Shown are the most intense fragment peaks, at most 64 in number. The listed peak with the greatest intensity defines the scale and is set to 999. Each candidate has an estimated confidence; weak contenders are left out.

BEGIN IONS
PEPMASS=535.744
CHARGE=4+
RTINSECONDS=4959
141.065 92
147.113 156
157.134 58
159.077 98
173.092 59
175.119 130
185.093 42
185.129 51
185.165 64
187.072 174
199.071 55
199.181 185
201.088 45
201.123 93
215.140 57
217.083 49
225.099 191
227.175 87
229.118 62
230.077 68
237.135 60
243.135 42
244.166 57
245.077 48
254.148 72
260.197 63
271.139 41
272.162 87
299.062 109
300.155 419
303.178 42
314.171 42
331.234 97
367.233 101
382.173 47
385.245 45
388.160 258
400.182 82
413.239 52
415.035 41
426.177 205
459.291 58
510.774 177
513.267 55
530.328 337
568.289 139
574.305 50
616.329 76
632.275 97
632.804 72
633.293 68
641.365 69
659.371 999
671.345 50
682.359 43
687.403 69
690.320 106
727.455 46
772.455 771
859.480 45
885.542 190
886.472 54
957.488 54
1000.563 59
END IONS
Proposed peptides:
  SHYPFEDEDGC(+57.02)VIYRPR (99%)
Modifications: carbamidomethylation on C11
Molecular formula: C94H134N26O30S
Matched intensity: 17%
Protein match: C3 and PZP-like, alpha-2-macroglobulin domain containing 8 (Mug6, A0A8I6AG69)
Position in protein: 626-642
Taxon: Rattus norvegicus
Fragment assignments: y1 (175.119), b2 (225.099), b3 (388.160), y8++ (510.774), y9++ (568.289), y4-NH3 (574.305), b5 (632.275), y10++ (632.804), y5-NH3 (687.403), y11++ (690.320)

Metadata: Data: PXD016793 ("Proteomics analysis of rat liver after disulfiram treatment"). The sample derives from Rattus norvegicus. Sample conditions: strain: Sprague-Dawley; material: liver; treatment: disulfiram; dose: 100 mg/kg body weight; medium: standard diet; time: 12 weeks. Proteins were cut into peptides with trypsin. Acquisition details: instrument Q Exactive, fragmentation HCD.